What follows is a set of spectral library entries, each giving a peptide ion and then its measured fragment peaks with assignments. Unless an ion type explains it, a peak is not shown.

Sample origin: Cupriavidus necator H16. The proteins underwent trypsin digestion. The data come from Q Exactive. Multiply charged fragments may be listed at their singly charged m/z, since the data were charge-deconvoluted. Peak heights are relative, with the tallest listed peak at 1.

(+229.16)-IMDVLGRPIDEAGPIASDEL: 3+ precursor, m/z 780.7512
102.056,0.08 [immonium E];
132.102,0.04 [y(1)];
155.082,0.05 [int(GP)];
175.072,0.03 [int(SD-CO)];
183.150,0.12 [int(PI-CO)];
185.057,0.03 [int(SD-H2O)];
201.124,0.04 [int(ID-CO)];
203.067,0.10 [int(SD)];
211.145,0.03 [int(PI)];
217.083,0.06 [int(DE-CO)];
229.119,0.03 [int(ID)];
230.171,0.23 [whole tag];
243.135,0.17 [y(2)-H2O];
245.078,0.14 [int(DE)];
256.094,0.04 [int(ASD-H2O)];
274.104,0.04 [int(ASD)];
315.260,0.05 [a(1)];
332.110,0.05 [int(SDE)];
343.255,0.08 [b(1)];
589.323,0.15 [b(3)];
612.872,0.03 [b(9)++];
688.392,0.05 [b(4)];
761.419,0.03 [b(12)-H2O++];
801.476,0.04 [b(5)];
1014.601,0.04 [b(7)];
1339.763,0.35 [b(10)];
1440.812,0.04 [a(11)];
1468.807,0.24 [b(11)];
1511.849,0.04 [a(12)];
1539.841,0.11 [b(12)];
1568.872,0.07 [a(13)];
1578.848,0.06 [b(13)-H2O];
1596.864,1.00 [b(13)];
1693.916,0.22 [b(14)];
1779.007,0.28 [a(15)];
1807.000,0.21 [b(15)];
1878.032,0.07 [b(16)];
2080.095,0.11 [b(18)]
Conf.: 99%

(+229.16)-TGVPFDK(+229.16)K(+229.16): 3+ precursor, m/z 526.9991
120.082,0.10 [immonium F];
230.171,0.47 [whole tag];
303.225,0.03 [a(1)];
331.219,0.03 [b(1)];
376.277,0.16 [y(1)];
388.241,0.09 [b(2)];
459.315,0.09 [a(3)];
487.309,0.13 [b(3)];
733.537,0.19 [y(2)];
846.458,0.07 [b(6)];
1092.685,0.27 [y(5)];
1248.776,0.03 [y(7)];
1578.989,1.00 [precursor]
Conf.: 95%